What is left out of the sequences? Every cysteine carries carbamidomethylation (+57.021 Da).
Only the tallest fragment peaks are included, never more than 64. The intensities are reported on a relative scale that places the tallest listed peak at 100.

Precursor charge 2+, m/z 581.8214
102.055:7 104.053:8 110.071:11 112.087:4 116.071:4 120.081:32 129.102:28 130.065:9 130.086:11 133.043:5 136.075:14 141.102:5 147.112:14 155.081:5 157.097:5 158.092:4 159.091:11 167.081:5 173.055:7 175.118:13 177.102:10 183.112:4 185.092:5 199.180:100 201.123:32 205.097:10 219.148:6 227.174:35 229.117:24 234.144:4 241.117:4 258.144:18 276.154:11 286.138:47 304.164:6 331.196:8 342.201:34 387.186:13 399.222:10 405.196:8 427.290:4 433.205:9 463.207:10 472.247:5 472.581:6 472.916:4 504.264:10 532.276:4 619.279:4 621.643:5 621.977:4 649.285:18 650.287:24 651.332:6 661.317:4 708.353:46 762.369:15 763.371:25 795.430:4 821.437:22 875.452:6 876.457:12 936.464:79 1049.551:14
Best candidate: LLDIGFVEEK
Probability: 99%
Lower-ranked matches: none found
Modified residues: none | Molecular formula: C54H87N11O17 | Calculated monoisotopic mass: 1161.6281 Da | Error: +0.1 ppm | Bond coverage: 9 of 9 | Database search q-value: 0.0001 | Species: Brugia malayi
Explained peaks:
* 199.180 = a2
* 936.464 = y8
* 708.353 = y6
* 227.174 = b2
* 342.201 = b3
* 120.081 = imm F
* 201.123 = int(LD-CO)
* 129.102 = y1-H2O
* 229.117 = int(LD)
* 821.437 = y7
* 258.144 = y2-H2O
* 147.112 = y1
* 1049.551 = y9
* 387.186 = y3-H2O
* 130.086 = y1-NH3
* 276.154 = y2
* 504.264 = y4
* 177.102 = int(GF-CO)
* 205.097 = int(GF)
* 433.205 = int(DIGF)
* 405.196 = y3
* 102.055 = imm E
* 651.332 = y5
* 304.164 = int(GFV)
Apparently also in the isolation window: DGLLLWCQR (2+, m/z 580.80): b2 173.055, y1 175.118, b3 286.138, b4 399.222, y3 463.207, y4 649.285, y5 762.369, y6 875.452

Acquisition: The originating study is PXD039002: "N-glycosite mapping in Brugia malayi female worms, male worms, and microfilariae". The biological material was derived from Brugia malayi. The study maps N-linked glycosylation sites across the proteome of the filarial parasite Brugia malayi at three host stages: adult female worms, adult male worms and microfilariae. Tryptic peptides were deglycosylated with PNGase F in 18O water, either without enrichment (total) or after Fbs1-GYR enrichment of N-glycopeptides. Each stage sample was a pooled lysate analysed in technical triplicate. Conditions of this sample: material: whole worms; time: adult male; treatment: PNGase F deglycosylation in 18O water; extract: total tryptic peptides (no enrichment). Proteins were proteolysed with trypsin. The instrument was Q Exactive.